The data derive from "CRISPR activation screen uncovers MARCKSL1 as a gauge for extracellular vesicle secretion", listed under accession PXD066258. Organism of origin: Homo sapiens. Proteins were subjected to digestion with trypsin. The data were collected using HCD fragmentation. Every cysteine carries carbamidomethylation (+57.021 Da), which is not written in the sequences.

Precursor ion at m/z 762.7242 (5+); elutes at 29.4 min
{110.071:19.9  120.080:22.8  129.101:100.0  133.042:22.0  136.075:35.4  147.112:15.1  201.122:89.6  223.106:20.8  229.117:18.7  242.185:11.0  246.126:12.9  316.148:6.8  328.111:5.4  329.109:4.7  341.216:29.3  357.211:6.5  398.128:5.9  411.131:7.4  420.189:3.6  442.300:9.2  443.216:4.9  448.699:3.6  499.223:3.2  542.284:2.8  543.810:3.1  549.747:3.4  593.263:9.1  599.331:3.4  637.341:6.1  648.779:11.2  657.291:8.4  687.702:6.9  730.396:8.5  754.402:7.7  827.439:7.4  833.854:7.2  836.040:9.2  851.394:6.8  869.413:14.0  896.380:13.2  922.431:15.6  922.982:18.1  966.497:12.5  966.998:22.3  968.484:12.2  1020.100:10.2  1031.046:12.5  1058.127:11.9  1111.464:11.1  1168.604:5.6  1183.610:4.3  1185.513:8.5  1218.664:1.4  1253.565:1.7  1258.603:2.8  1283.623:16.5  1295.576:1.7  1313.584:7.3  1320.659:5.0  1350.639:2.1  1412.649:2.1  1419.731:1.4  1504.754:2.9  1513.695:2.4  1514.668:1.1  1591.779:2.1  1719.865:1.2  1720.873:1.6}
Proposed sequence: DLSYCLSGMYDHRYGDSEFTVQSTTGHCVHMR - 90%
Mods: only the fixed ones
Matched intensity: 41%
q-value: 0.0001
Source protein: Heterogeneous nuclear ribonucleoprotein F (HNRNPF, P52597)
Location: 263-294
Species: Homo sapiens
Order not fixed by the main ion series: D1-L2, Y4-L6, S7-G8, M9-F19, H27-C28, H30-R32
Identified fragments: 110.071: immonium H, 120.080: immonium F, 133.042: immonium C(cam), 136.075: immonium Y, 201.122: a2, 229.117: b2, 316.148: b3, 411.131: int(SYC), 420.189: y6(2+), 443.216: y3, 448.699: y7(2+), 499.223: y8(2+), 542.284: y4, 549.747: y9(2+), 593.263: y10(2+), 648.779: y11-NH3(2+), 657.291: y11(2+), 896.380: b8, 1020.100: y26(3+), 1185.513: y10, 1295.576: y11-H2O, 1313.584: y11, 1412.649: y12, 1513.695: y13